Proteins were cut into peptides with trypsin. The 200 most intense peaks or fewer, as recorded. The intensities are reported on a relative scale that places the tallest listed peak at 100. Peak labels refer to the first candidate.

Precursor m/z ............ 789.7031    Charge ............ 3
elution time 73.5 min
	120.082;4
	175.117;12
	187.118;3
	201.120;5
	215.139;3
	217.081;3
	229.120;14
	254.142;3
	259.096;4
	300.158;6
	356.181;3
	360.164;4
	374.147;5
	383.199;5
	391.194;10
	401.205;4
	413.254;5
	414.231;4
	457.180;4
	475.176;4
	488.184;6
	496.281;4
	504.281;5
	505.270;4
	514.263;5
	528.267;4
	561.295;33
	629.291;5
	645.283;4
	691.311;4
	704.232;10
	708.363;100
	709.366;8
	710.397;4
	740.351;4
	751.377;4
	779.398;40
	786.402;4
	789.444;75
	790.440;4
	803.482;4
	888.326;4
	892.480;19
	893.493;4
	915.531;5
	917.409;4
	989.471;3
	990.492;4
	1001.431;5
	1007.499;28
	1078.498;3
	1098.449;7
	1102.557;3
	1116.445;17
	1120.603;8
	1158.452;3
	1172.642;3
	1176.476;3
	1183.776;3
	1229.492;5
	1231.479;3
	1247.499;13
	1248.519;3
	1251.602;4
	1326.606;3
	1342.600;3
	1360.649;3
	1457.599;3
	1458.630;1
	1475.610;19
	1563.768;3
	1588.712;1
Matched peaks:
ion	m/z
y1	175.117
y3	391.194
y4	504.281
y5	561.295
y6	708.363
y7	779.398
y8	892.480
y9	1007.499
y10	1120.603
y11	1251.602
b2	229.120
b3	300.158
b4	413.254
b5	514.263
b6	629.291
b9	1001.431
b10	1116.445
b11	1247.499
b13	1475.610
b14	1588.712
y6-17	691.311
y9-18	989.471
y9-17	990.492
y10-18	1102.557
b5-18	496.281
b7-18	740.351
b10-18	1098.449
b11-18	1229.492
b12-18	1342.600
b13-18	1457.599
b13-17	1458.630
a2	201.120
internal IT	215.139
internal TD	217.081
internal DAIT	401.205
internal DMLD	475.176
immonium F	120.082
y6 isotope	709.366
y8 isotope	893.493
b11 isotope	1248.519
Candidate peptides:
1. LDAITDEENDMLDLAFGLTDR, very high, 99%
Chemical formula: C100H159N25O39S; Calculated monoisotopic mass: 2366.0948 Da; Mass error: -3.1 ppm; Share of listed intensity explained: 69%; Bond coverage: 16 of 20; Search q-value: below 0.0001; Observed mass: 2366.087 Da